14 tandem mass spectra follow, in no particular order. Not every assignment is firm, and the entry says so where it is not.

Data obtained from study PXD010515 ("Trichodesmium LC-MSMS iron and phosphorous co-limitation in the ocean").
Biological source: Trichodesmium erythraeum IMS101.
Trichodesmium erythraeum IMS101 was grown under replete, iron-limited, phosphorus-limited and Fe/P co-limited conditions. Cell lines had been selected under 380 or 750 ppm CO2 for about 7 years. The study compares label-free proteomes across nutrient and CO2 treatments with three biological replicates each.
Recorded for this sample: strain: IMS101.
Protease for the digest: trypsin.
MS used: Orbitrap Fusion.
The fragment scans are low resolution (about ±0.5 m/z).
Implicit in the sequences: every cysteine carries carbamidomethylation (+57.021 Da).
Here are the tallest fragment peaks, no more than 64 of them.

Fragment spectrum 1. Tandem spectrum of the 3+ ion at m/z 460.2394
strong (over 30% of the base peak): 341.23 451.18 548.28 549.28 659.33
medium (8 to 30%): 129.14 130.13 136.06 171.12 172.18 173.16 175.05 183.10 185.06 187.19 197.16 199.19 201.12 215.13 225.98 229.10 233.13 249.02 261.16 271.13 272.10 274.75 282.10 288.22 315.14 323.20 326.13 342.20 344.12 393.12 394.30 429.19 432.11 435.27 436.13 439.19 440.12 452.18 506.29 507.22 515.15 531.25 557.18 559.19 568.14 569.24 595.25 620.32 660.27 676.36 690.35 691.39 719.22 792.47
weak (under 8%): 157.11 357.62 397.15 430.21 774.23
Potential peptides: {"ELTLMDQPYIR": "99%"}
Modifications: none
Cleavages seen: 6 of 10
Observed mass: 1377.696 Da
Order not fixed by the main ion series: E1-T3, L4-D6
Fragment ions: {"136.06": "Imm-Y", "157.11": "y1-H2O", "175.05": "y1", "215.13": "a2", "288.22": "y2", "326.13": "b3-H2O", "344.12": "b3", "439.19": "b4-H2O", "451.18": "y3", "452.18": "y3 isotope", "548.28": "y4", "549.28": "y4 isotope", "676.36": "y5", "774.23": "y6-NH3"}

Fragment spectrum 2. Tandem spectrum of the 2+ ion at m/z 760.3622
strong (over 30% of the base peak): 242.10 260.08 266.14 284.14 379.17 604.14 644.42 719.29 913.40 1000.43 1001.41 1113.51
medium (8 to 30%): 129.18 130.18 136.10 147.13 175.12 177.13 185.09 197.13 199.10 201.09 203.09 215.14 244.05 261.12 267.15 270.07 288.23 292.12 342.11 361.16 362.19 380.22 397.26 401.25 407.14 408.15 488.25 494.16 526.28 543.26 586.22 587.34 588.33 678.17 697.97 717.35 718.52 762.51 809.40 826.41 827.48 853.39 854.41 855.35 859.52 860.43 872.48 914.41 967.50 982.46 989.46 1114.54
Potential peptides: {"DSGFLSSNWEIHK": "99%"}
Modifications: none
Cleavages seen: 10 of 12
Observed mass: 1518.710 Da
Order not fixed by the main ion series: D1-S2, N8-W9
Fragment ions: {"129.18": "y1-H2O", "147.13": "y1", "175.12": "a2", "185.09": "b2-H2O", "203.09": "b2", "242.10": "b3-H2O", "260.08": "b3", "266.14": "y2-H2O", "284.14": "y2", "379.17": "a4 or y3-H2O", "397.26": "y3", "407.14": "b4", "526.28": "y4", "809.40": "y6-NH3", "826.41": "y6", "913.40": "y7", "914.41": "y7 isotope", "982.46": "y8-H2O", "1000.43": "y8", "1001.41": "y8 isotope", "1113.51": "y9", "1114.54": "y9 isotope"}

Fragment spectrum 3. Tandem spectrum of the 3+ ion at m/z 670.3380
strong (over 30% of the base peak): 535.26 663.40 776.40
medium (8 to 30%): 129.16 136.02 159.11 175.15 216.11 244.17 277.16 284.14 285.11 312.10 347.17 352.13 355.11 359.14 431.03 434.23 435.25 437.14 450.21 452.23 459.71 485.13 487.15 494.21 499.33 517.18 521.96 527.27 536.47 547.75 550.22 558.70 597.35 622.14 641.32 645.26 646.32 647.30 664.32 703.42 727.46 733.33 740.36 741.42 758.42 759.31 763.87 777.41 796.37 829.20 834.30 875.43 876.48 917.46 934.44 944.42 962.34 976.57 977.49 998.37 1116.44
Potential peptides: {"TALQM(+15.99)GDTGAATVLQTSATR": "99%"}
Modifications: oxidation on M5
Cleavages seen: 11 of 19
Observed mass: 2007.992 Da
Order not fixed by the main ion series: T1-D7, G9-A10, A18-T19
Fragment ions: {"175.15": "y1", "347.17": "y3", "434.23": "y4", "517.18": "b11++ or y5-H2O", "535.26": "y5", "646.32": "y6-NH3", "663.40": "y6", "664.32": "y6 isotope", "733.33": "b7", "758.42": "y7-H2O", "776.40": "y7", "777.41": "y7 isotope", "834.30": "b8", "875.43": "y8", "944.42": "b10-H2O", "962.34": "b10", "976.57": "y9"}

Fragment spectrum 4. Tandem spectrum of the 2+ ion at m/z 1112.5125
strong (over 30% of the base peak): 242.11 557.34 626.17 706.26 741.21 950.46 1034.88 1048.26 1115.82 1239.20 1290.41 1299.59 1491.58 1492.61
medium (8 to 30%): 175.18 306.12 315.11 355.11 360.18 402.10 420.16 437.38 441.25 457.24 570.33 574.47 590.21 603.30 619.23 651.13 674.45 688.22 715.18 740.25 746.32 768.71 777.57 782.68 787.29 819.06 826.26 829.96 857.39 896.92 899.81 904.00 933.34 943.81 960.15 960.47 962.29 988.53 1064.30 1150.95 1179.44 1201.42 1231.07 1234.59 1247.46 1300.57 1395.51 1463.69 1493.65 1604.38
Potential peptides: {"IQLGSAYPSQDDNEATMEVR": "90%"}
Modifications: none
Cleavages seen: 8 of 19
Observed mass: 2223.010 Da
Order not fixed by the main ion series: I1-Q2, G4-A6, P8-Q10, D12-E14, A15-V19
Fragment ions: {"175.18": "y1", "242.11": "b2", "355.11": "b3", "570.33": "b6", "590.21": "y10++", "688.22": "y6-H2O", "706.26": "y6", "715.18": "b7-H2O", "746.32": "y13++", "1064.30": "y9", "1179.44": "y10", "1491.58": "y13", "1492.61": "y13 isotope"}

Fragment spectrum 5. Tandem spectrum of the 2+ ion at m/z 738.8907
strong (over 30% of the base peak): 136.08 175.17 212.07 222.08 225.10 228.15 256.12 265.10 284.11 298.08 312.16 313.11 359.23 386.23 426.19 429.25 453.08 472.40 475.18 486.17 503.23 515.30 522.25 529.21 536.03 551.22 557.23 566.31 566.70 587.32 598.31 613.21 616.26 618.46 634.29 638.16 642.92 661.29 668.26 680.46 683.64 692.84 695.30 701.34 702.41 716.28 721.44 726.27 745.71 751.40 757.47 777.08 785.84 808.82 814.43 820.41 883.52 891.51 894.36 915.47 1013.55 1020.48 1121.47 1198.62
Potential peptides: {"LNQTEAVSMATAIK": "90%"}
Modifications: none
Cleavages seen: 8 of 13
Observed mass: 1475.767 Da
Order not fixed by the main ion series: L1-N2, A10-K14
Fragment ions: {"228.15": "b2", "503.23": "y5", "634.29": "y6", "721.44": "y7", "820.41": "y8", "891.51": "y9", "1020.48": "y10", "1121.47": "y11"}

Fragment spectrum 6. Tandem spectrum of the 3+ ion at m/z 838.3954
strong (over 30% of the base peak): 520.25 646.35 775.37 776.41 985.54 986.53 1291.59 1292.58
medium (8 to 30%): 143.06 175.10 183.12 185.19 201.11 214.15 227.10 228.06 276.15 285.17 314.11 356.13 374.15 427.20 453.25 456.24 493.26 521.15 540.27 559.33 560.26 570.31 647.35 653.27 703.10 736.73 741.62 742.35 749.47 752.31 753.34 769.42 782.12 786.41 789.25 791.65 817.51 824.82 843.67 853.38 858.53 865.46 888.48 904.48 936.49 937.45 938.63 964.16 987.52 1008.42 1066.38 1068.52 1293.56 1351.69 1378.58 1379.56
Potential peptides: {"VAGMM(+15.99)QAFGVEEDM(+15.99)PIESGLLTR": "50%", "VAGM(+15.99)MQAFGVEEDM(+15.99)PIESGLLTR": "40%"}
Observed mass: 2512.164 Da
Fragment ions for the leading candidate: {"143.06": "a2", "175.10": "y1", "228.06": "b3", "276.15": "y2", "493.26": "y9++", "559.33": "y5", "646.35": "y6", "753.34": "y13++", "775.37": "y7", "776.41": "y7 isotope", "888.48": "y8", "985.54": "y9", "986.53": "y9 isotope", "1008.42": "b10"}

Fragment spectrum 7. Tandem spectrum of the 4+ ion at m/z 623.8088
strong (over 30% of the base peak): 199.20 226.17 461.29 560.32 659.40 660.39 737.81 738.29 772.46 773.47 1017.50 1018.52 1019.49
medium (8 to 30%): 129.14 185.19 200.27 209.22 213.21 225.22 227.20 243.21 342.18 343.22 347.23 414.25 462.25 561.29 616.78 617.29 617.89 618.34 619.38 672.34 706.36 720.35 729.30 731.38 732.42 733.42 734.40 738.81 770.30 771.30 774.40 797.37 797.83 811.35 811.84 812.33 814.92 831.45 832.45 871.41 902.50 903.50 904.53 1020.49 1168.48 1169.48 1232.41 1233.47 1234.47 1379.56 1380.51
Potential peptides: {"NKPTYTPHM(+15.99)DTGDFVIVVNAEK": "90%"}
Modifications: oxidation on M9
Cleavages seen: 8 of 21
Observed mass: 2491.206 Da
Order not fixed by the main ion series: N1-K2, P3-D13, A20-K22
Fragment ions: {"129.14": "y1-H2O", "225.22": "b2-H2O", "226.17": "b2-NH3", "243.21": "b2", "347.23": "y3", "461.29": "y4", "462.25": "y4 isotope", "560.32": "y5", "561.29": "y5 isotope", "659.40": "y6", "660.39": "y6 isotope", "729.30": "b13-NH3++ or b13-H2O++", "738.29": "b13++", "772.46": "y7", "773.47": "y7 isotope", "811.35": "b14++", "871.41": "y8", "1017.50": "y18-H2O++", "1018.52": "y9", "1019.49": "y9 isotope"}

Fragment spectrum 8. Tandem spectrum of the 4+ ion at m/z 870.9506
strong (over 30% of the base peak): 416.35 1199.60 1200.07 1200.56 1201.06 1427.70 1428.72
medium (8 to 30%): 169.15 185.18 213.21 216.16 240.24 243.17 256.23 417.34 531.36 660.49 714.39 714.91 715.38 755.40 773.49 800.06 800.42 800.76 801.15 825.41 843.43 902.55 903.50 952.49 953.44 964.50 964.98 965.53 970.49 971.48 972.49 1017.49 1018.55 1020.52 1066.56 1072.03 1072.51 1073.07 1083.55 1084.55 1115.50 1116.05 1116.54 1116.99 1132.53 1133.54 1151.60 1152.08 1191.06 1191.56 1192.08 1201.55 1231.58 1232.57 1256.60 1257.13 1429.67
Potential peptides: {"LVGGSVNQSQLPASSQGSVEKPVVDDELEDLRK": "99%"}
Modifications: none
Cleavages seen: 16 of 32
Observed mass: 3479.773 Da
Order not fixed by the main ion series: L1-V2, G3-Q8, S9-Q10, P12-A13, S15-Q16, G17-K21, P22-V23, L31-K33
Fragment ions: {"185.18": "a2", "213.21": "b2", "416.35": "y3", "417.34": "y3 isotope", "531.36": "y4", "660.49": "y5", "714.39": "y12++", "755.40": "b8", "773.49": "y6", "800.42": "y22+++", "825.41": "b9-NH3", "902.55": "y7", "903.50": "y7 isotope", "952.49": "b10-H2O or y26+++", "953.44": "b10-NH3", "964.98": "y17++", "970.49": "b10", "1017.49": "y8", "1066.56": "b11-NH3", "1072.51": "y19++", "1083.55": "b11", "1084.55": "b11 isotope", "1116.05": "y20++", "1116.54": "b23-H2O++", "1132.53": "y9", "1133.54": "y9 isotope", "1200.07": "y22++", "1231.58": "y10", "1256.60": "y23++", "1427.70": "y12", "1428.72": "y12 isotope"}

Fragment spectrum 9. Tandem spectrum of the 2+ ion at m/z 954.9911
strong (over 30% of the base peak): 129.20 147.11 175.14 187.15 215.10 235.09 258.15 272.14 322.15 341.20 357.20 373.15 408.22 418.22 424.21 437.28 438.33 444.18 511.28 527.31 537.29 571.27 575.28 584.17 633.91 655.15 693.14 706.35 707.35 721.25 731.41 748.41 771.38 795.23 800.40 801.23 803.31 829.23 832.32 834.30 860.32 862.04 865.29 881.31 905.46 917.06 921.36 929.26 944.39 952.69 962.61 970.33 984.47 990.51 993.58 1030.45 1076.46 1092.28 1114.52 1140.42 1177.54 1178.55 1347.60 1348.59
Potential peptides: {"TIGLLGLTFKPDTDDM(+15.99)R": "90%"}
Modifications: oxidation on M16
Cleavages seen: 9 of 16
Observed mass: 1907.968 Da
Order not fixed by the main ion series: T1-I2, G6-T8, P11-D14
Fragment ions: {"175.14": "y1", "187.15": "a2", "215.10": "b2", "272.14": "b3", "322.15": "y2", "437.28": "y3", "537.29": "b6-H2O", "706.35": "y12++", "865.29": "y7", "993.58": "y8", "1140.42": "y9"}

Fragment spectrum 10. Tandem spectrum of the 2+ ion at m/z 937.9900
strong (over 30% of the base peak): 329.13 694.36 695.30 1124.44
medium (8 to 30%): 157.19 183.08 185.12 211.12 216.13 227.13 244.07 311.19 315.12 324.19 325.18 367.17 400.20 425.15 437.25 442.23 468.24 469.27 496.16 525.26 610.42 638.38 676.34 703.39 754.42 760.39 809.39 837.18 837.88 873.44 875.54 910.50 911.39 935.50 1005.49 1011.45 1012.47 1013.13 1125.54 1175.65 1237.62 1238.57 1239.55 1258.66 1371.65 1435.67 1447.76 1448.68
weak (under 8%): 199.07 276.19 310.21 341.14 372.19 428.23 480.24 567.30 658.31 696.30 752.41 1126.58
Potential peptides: {"LAGGEPIILTTDPETGYK": "99%"}
Modifications: none
Cleavages seen: 12 of 17
Observed mass: 1873.965 Da
Order not fixed by the main ion series: L1-A2, G3-E5, P13-E14, Y17-K18
Fragment ions: {"157.19": "a2", "185.12": "b2", "310.21": "y2", "367.17": "y3", "400.20": "a5", "428.23": "b5", "468.24": "y4", "469.27": "y4 isotope", "525.26": "b6", "610.42": "a7 or y11-H2O++", "638.38": "b7", "676.34": "y6-H2O or y12++", "694.36": "y6", "695.30": "y6 isotope", "809.39": "y7", "910.50": "y8", "1011.45": "y9", "1012.47": "y9 isotope", "1124.44": "y10", "1125.54": "y10 isotope", "1237.62": "y11", "1447.76": "y13", "1448.68": "y13 isotope"}

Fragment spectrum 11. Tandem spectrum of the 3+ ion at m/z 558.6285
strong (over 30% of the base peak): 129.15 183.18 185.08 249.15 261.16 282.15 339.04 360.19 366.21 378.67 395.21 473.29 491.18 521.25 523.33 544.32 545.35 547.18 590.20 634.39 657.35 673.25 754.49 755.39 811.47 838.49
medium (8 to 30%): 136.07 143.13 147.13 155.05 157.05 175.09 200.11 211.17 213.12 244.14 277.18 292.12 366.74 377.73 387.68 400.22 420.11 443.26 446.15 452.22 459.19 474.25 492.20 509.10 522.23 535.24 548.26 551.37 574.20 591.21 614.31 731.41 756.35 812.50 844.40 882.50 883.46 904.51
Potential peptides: {"MCQAVTTAGPIAIVNK": "99%"}
Modifications: only the fixed ones
Cleavages seen: 13 of 15
Observed mass: 1672.864 Da
Order not fixed by the main ion series: M1-C2
Fragment ions: {"147.13": "y1", "244.14": "y2-NH3", "261.16": "y2", "292.12": "b2", "360.19": "y3", "377.73": "y7++", "420.11": "b3", "473.29": "y4", "491.18": "b4", "544.32": "y5", "590.20": "b5", "657.35": "y6", "673.25": "b6-H2O", "754.49": "y7", "755.39": "y7 isotope", "811.47": "y8", "812.50": "y8 isotope", "882.50": "y9"}

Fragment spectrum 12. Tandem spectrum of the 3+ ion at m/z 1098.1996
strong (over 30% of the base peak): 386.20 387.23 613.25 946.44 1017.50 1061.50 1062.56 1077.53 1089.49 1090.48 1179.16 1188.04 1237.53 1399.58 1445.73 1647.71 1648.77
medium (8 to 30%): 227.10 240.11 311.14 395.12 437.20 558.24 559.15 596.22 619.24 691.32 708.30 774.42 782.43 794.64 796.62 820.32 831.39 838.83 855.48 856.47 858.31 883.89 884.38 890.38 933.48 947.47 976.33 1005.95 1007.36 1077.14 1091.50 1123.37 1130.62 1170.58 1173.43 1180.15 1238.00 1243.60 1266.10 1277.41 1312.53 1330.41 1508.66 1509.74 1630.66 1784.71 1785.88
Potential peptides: {"DREPDYLSIPAAAFTHPEISYVGM(+15.99)TEPAAK": "90%"}
Modifications: oxidation on M24
Cleavages seen: 12 of 29
Observed mass: 3291.577 Da
Order not fixed by the main ion series: D1-D5, Y6-S8, P10-A13, F14-T15, P17-E18, S20-Y21, M24-E26, P27-K30
Fragment ions: {"386.20": "y4", "596.22": "b5-NH3", "613.25": "b5", "820.32": "y8", "883.89": "b16-H2O++", "976.33": "b8", "1005.95": "b18++", "1061.50": "a9", "1062.56": "b19++", "1089.49": "b9", "1090.48": "b9 isotope", "1188.04": "b21++", "1237.53": "b22++", "1266.10": "b23++", "1399.58": "b13", "1508.66": "y14", "1509.74": "y14 isotope", "1647.71": "b15", "1648.77": "b15 isotope", "1784.71": "b16", "1785.88": "b16 isotope"}

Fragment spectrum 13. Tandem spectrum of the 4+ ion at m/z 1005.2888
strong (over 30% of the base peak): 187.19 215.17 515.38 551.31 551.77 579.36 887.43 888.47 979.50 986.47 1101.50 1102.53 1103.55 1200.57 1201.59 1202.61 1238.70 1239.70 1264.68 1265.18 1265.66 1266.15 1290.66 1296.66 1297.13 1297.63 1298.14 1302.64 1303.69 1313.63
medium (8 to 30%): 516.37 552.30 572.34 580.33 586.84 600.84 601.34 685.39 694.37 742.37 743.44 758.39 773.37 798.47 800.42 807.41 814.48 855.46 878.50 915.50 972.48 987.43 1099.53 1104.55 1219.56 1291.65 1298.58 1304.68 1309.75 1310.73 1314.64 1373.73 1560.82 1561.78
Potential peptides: {"TIWDKEAQEVILPSTTGQLGILGGHAPLLTALDTGVM(+15.99)R": "90%"}
Modifications: oxidation on M37
Cleavages seen: 14 of 37
Observed mass: 4017.126 Da
Order not fixed by the main ion series: T1-I2, W3-E6, A7-Q8, P13-H25, P27-L29, T34-R38
Fragment ions: {"187.19": "a2", "215.17": "b2", "551.31": "b9++", "579.36": "y5", "580.33": "y5 isotope", "600.84": "b10++", "694.37": "y6", "773.37": "b6", "807.41": "y7", "878.50": "y8", "972.48": "b8", "979.50": "y9", "1101.50": "b9", "1102.53": "b9 isotope", "1200.57": "b10", "1201.59": "b10 isotope", "1297.13": "y26++", "1302.64": "y12", "1303.69": "y12 isotope", "1313.63": "b11", "1314.64": "b11 isotope", "1373.73": "y13"}

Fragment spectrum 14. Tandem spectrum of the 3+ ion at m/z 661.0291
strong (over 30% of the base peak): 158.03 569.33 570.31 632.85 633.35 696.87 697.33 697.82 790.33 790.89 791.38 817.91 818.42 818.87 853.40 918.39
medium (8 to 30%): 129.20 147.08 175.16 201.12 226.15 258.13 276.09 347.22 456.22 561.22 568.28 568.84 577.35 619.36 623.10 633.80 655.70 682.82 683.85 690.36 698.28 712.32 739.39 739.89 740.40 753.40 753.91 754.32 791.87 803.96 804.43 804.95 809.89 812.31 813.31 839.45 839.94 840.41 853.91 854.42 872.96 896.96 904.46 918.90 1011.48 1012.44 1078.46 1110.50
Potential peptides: {"RAGLRPEEILEQIEAEK": "90%"}
Modifications: none
Cleavages seen: 7 of 16
Observed mass: 1980.065 Da
Order not fixed by the main ion series: R1-L10
Fragment ions: {"129.20": "a1 or y1-H2O", "147.08": "y1", "258.13": "y2-H2O", "276.09": "y2", "347.22": "y3", "568.28": "b10++", "569.33": "b15+++", "632.85": "b11++", "697.33": "b12++", "753.40": "b13++", "818.42": "b14++", "853.40": "b15++", "918.39": "b16++"}